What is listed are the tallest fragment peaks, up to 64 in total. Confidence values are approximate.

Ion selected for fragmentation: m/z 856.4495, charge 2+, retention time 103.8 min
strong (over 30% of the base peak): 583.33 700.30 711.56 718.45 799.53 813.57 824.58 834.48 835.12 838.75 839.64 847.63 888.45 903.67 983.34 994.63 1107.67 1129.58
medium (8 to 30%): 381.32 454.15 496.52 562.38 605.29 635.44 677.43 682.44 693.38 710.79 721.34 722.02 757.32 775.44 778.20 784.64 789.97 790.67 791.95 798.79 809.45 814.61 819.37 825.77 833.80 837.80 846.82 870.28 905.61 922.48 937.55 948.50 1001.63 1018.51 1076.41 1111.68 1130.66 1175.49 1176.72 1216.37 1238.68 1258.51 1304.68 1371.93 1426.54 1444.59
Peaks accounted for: y3 +LSR[Label:13C(6)] at 381.32; y5 +SD at 583.33; y6 +Q at 711.56; y7 +L at 824.58; y8 +L at 937.55; y9 +G at 994.63; y10 +L at 1107.67; y11 +M at 1238.68; y14++ +LDT at 784.64; b6 at 605.29; b7 +L at 718.45; b8 +G at 775.44; b9 +L at 888.45; b10 +L at 1001.63; b11 +Q at 1129.58; y6-H2O at 693.38; b7-H2O at 700.30; b8-H2O at 757.32; b11-H2O at 1111.68; precursor-H2O++ at 847.63; y7 iso1 at 825.77; b11 iso1 at 1130.66
Call: GSLDTMLGLLQSDLSR[Label:13C(6)] (prob. 99%)
Mods: a heavy SILAC label on R16
Elemental formula: C65[13C]6H124N20O26S
Monoisotopic mass: 1710.8918 Da
Precursor error: -4.3 ppm
Share of listed intensity explained: 45%
Protein: Transforming growth factor beta-1-induced transcript 1 protein (Tgfb1i1, Q62219)
Location: 202-217
Taxon: Mus musculus
Residues whose order the peaks leave open: G1-S2, L3-T5, S12-D13, L14-R16

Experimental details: The sample comes from Mus musculus. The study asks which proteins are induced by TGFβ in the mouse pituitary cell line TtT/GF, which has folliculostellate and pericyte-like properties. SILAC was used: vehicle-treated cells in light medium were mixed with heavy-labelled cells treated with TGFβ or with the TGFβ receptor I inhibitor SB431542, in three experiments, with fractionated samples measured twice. Recorded for this sample: strain: TtT/GF; material: cultured cells; silac mix: vehicle (light) and TGFβ (heavy); fraction: fraction 2. The sample was digested using trypsin. Instrument = LTQ Orbitrap. Fragment tolerance: 0.5 m/z.